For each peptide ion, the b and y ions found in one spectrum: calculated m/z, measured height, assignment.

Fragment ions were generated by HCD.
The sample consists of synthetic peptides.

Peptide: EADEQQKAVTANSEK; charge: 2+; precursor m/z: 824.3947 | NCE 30
147.1128 (40) <y(1)>
276.1554 (32) <y(2)>
363.1874 (37) <y(3)>
477.2303 (29) <y(4)>
548.2675 (24) <y(5)>
649.3151 (100) <y(6)>
666.8413 (64) <y(12)^2>
724.3548 (24) <y(13)^2>
748.3835 (37) <y(7)>
819.4207 (97) <y(8)>
947.5156 (32) <y(9)>
999.4742 (41) <b(9)>
1075.5742 (29) <y(10)>

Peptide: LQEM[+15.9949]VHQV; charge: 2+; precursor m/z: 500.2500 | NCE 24
118.0863 (1) <y(1)>
242.1499 (54) <b(2)>
246.1448 (5) <y(2)>
315.1574 (1) <y(5)^2>
371.1925 (6) <b(3)>
377.6812 (1) <b(6)^2>
379.6787 (1) <y(6)^2>
383.2037 (13) <y(3)>
441.7105 (16) <b(7)^2>
443.7080 (27) <y(7)^2>
482.2722 (6) <y(4)>
518.2279 (3) <b(4)>
617.2963 (4) <b(5)>
629.3076 (12) <y(5)>
754.3552 (7) <b(6)>
758.3502 (100) <y(6)>
882.4138 (1) <b(7)>
886.4088 (10) <y(7)>

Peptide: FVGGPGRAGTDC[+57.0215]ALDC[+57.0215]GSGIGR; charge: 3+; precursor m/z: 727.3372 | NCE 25
175.1190 (2) <y(1)>
232.1404 (5) <y(2)>
247.1441 (24) <b(2)>
304.1656 (4) <b(3)>
345.2245 (1) <y(3)>
353.6687 (4) <y(7)^2>
361.1870 (3) <b(4)>
402.2459 (4) <y(4)>
411.1822 (2) <y(8)^2>
467.7242 (5) <y(9)^2>
489.2780 (4) <y(5)>
503.2427 (1) <y(10)^2>
508.2514 (1) <b(11)^2>
546.2994 (13) <y(6)>
583.2581 (1) <y(11)^2>
588.2667 (4) <b(12)^2>
623.7853 (7) <b(13)^2>
680.3273 (3) <b(14)^2>
706.3301 (21) <y(7)>
737.8408 (4) <b(15)^2>
742.3995 (1) <b(8)>
817.8561 (1) <b(16)^2>
821.3571 (29) <y(8)>
846.3669 (1) <b(17)^2>
900.4686 (1) <b(10)>
910.4124 (13) <y(18)^2>
934.4411 (12) <y(9)>
938.9231 (7) <y(19)^2>
967.4338 (100) <y(20)^2>
1005.4782 (4) <y(10)>
1015.4955 (2) <b(11)>
1016.9680 (5) <y(21)^2>
1165.5089 (2) <y(11)>
1246.5634 (4) <b(13)>

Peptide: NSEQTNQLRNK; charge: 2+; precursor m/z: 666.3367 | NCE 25
147.1128 (52) <y(1)>
202.0822 (12) <b(2)>
261.1557 (12) <y(2)>
331.1248 (100) <b(3)>
417.2568 (11) <y(3)>
530.3409 (9) <y(4)>
565.7993 (16) <y(9)^2>
609.3153 (16) <y(10)^2>
772.4424 (9) <y(6)>
873.4901 (14) <y(7)>
1071.5178 (11) <b(9)>

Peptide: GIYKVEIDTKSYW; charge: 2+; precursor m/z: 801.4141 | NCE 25
171.1128 (19) <b(2)>
205.0972 (53) <y(1)>
334.1761 (31) <b(3)>
368.1605 (50) <y(2)>
455.1925 (10) <y(3)>
462.2711 (20) <b(4)>
561.3395 (77) <b(5)>
574.3215 (7) <b(10)^2>
583.2875 (18) <y(4)>
617.8375 (47) <b(11)^2>
634.8297 (47) <y(10)^2>
684.3351 (51) <y(5)>
690.3821 (100) <b(6)>
699.3692 (72) <b(12)^2>
716.3614 (69) <y(11)^2>
799.3621 (37) <y(6)>
803.4662 (37) <b(7)>
912.4462 (29) <y(7)>
918.4931 (43) <b(8)>
1019.5408 (22) <b(9)>
1041.4888 (60) <y(8)>
1140.5571 (52) <y(9)>
1147.6357 (24) <b(10)>
1234.6677 (15) <b(11)>
1268.6521 (13) <y(10)>
1397.7311 (7) <b(12)>
1431.7155 (5) <y(11)>

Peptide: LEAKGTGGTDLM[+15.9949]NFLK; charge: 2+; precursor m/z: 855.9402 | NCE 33
147.1128 (32) <y(1)>
243.1339 (100) <b(2)>
260.1969 (30) <y(2)>
314.1711 (34) <b(3)>
407.2653 (15) <y(3)>
442.2660 (11) <b(4)>
465.7300 (5) <b(10)^2>
499.2875 (23) <b(5)>
521.3082 (22) <y(4)>
595.7897 (4) <b(12)^2>
600.3351 (16) <b(6)>
606.8001 (1) <y(11)^2>
635.3108 (3) <y(12)^2>
652.8112 (5) <b(13)^2>
657.3566 (6) <b(7)>
668.3436 (16) <y(5)>
699.3583 (36) <y(13)^2>
714.3781 (3) <b(8)>
726.3454 (14) <b(14)^2>
734.8768 (45) <y(14)^2>
781.4277 (21) <y(6)>
782.8875 (2) <b(15)^2>
799.3981 (10) <y(15)^2>
815.4258 (14) <b(9)>
896.4546 (7) <y(7)>
930.4527 (16) <b(10)>
997.5023 (7) <y(8)>
1043.5367 (9) <b(11)>
1054.5238 (10) <y(9)>
1111.5452 (31) <y(10)>
1190.5721 (5) <b(12)>
1212.5929 (17) <y(11)>
1269.6144 (69) <y(12)>
1304.6151 (4) <b(13)>
1397.7094 (5) <y(13)>
1451.6835 (4) <b(14)>
1468.7465 (5) <y(14)>

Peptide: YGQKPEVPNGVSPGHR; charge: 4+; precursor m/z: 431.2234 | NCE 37
156.5926 (3) <y(2)^2>
175.1190 (50) <y(1)>
221.0921 (10) <b(2)>
233.6297 (42) <y(4)^2>
277.1457 (15) <y(5)^2>
312.1779 (13) <y(2)>
349.1506 (15) <b(3)>
352.1741 (9) <b(6)^2>
369.1993 (51) <y(3)>
401.7083 (2) <b(7)^2>
450.2347 (7) <b(8)^2>
460.7385 (2) <y(9)^2>
466.2521 (100) <y(4)>
477.2456 (2) <b(4)>
535.7669 (2) <b(10)^2>
553.2841 (79) <y(5)>
574.2984 (2) <b(5)>
652.3525 (4) <y(6)>
703.3409 (13) <b(6)>
709.3740 (17) <y(7)>
802.4094 (29) <b(7)>
823.4169 (16) <y(8)>
920.4697 (4) <y(9)>

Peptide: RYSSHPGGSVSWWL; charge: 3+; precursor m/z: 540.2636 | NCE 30
132.1019 (36) <y(1)>
318.1812 (39) <y(2)>
421.6988 (6) <b(8)^2>
465.2148 (22) <b(9)^2>
514.7490 (17) <b(10)^2>
558.2651 (100) <b(11)^2>
631.2947 (50) <b(5)>
651.3047 (25) <b(12)^2>
1028.4908 (7) <b(10)>
1115.5228 (21) <b(11)>

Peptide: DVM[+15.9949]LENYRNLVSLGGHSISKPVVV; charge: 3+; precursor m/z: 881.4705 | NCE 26
118.0863 (27) <y(1)>
215.1026 (38) <b(2)>
217.1547 (57) <y(2)>
362.1380 (62) <b(3)>
413.2758 (60) <y(4)>
483.2926 (42) <y(9)^2>
576.2611 (32) <b(9)^2>
632.8032 (92) <b(10)^2>
640.3721 (30) <y(13)^2>
682.3373 (33) <b(11)^2>
828.5189 (35) <y(8)>
907.9464 (61) <b(16)^2>
1008.0044 (52) <b(18)^2>
1020.0734 (38) <y(19)^2>
1051.5204 (41) <b(19)^2>
1084.5947 (36) <y(20)^2>
1115.5679 (100) <b(20)^2>
1213.6284 (41) <b(22)^2>

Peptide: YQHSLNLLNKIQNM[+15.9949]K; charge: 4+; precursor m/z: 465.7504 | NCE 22
147.1128 (2) <y(1)>
315.1557 (12) <b(5)^2>
325.1705 (2) <y(5)^2>
335.5234 (5) <y(8)^3>
372.1772 (16) <b(6)^2>
373.2181 (11) <y(9)^3>
389.2180 (4) <y(6)^2>
408.1911 (2) <y(3)>
411.2324 (4) <y(10)^3>
428.7192 (11) <b(7)^2>
446.2395 (65) <y(7)^2>
448.9271 (1) <y(11)^3>
485.2613 (3) <b(8)^2>
502.7815 (100) <y(8)^2>
516.2201 (6) <b(4)>
523.6241 (9) <y(13)^3>
536.2497 (9) <y(4)>
542.2827 (4) <b(9)^2>
559.3235 (52) <y(9)^2>
566.3103 (5) <y(14)^3>
616.3450 (49) <y(10)^2>
629.3042 (9) <b(5)>
743.3471 (20) <b(6)>
777.4287 (1) <y(6)>
856.4312 (12) <b(7)>
857.4407 (5) <b(14)^2>

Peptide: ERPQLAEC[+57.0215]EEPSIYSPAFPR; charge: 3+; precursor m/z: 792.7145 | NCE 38
175.1190 (18) <y(1)>
272.1717 (32) <y(2)>
286.1510 (15) <b(2)>
294.1686 (11) <y(5)^2>
348.1954 (5) <b(6)^2>
412.7167 (3) <b(7)^2>
419.2401 (8) <y(3)>
490.2773 (10) <y(4)>
492.7320 (3) <b(8)^2>
511.2623 (14) <b(4)>
587.3300 (58) <y(5)>
624.3464 (18) <b(5)>
674.3621 (52) <y(6)>
695.3835 (25) <b(6)>
824.4261 (42) <b(7)>
837.4254 (100) <y(7)>
950.5094 (20) <y(8)>
984.4567 (10) <b(8)>
1037.5415 (27) <y(9)>
1113.4994 (23) <b(9)>
1134.5942 (65) <y(10)>
1242.5419 (40) <b(10)>
1426.6267 (3) <b(12)>

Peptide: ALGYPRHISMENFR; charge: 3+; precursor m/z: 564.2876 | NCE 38
175.1190 (21) <y(1)>
185.1284 (16) <b(2)>
242.1499 (10) <b(3)>
283.1401 (1) <y(4)^2>
322.1874 (3) <y(2)>
436.2303 (9) <y(3)>
517.2478 (5) <y(8)^2>
565.2729 (6) <y(4)>
595.2984 (1) <y(9)^2>
643.8248 (44) <y(10)^2>
658.3671 (9) <b(6)>
696.3134 (7) <y(5)>
725.3564 (8) <y(11)^2>
753.8672 (100) <y(12)^2>
783.3454 (33) <y(6)>
795.4260 (5) <b(7)>
810.4092 (10) <y(13)^2>
896.4294 (14) <y(7)>
1033.4884 (15) <y(8)>

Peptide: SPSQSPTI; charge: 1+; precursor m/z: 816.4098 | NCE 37
132.1019 (3) <y(1)>
185.0921 (100) <b(2)>
233.1496 (44) <y(2)>
272.1241 (30) <b(3)>
330.2024 (76) <y(3)>
400.1827 (49) <b(4)>
417.2344 (18) <y(4)>
487.2147 (28) <b(5)>
584.2675 (1) <b(6)>
685.3151 (1) <b(7)>
729.3777 (3) <y(7)>

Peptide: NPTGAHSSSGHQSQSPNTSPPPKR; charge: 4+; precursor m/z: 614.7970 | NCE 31
175.1190 (4) <y(1)>
212.1030 (12) <b(2)>
249.1634 (6) <y(4)^2>
297.6897 (42) <y(5)^2>
313.1506 (5) <b(3)>
341.2057 (8) <y(6)^2>
391.7296 (3) <y(7)^2>
400.2667 (6) <y(3)>
441.2092 (2) <b(5)>
488.5468 (3) <b(15)^3>
497.3195 (30) <y(4)>
517.2260 (4) <b(11)^2>
520.8977 (2) <b(16)^3>
558.9120 (5) <b(17)^3>
578.2681 (3) <b(6)>
581.2552 (10) <b(12)^2>
592.5946 (10) <b(18)^3>
594.3722 (100) <y(5)>
624.7712 (2) <b(13)^2>
648.3387 (2) <y(12)^2>
672.6596 (3) <y(19)^3>
681.4042 (18) <y(6)>
688.8005 (6) <b(14)^2>
732.3165 (26) <b(15)^2>
782.4519 (7) <y(7)>
837.8644 (20) <b(17)^2>
888.3882 (4) <b(18)^2>
896.4948 (2) <y(8)>
931.9042 (4) <b(19)^2>
993.5476 (2) <y(9)>
1033.4446 (2) <b(11)>
1463.6259 (3) <b(15)>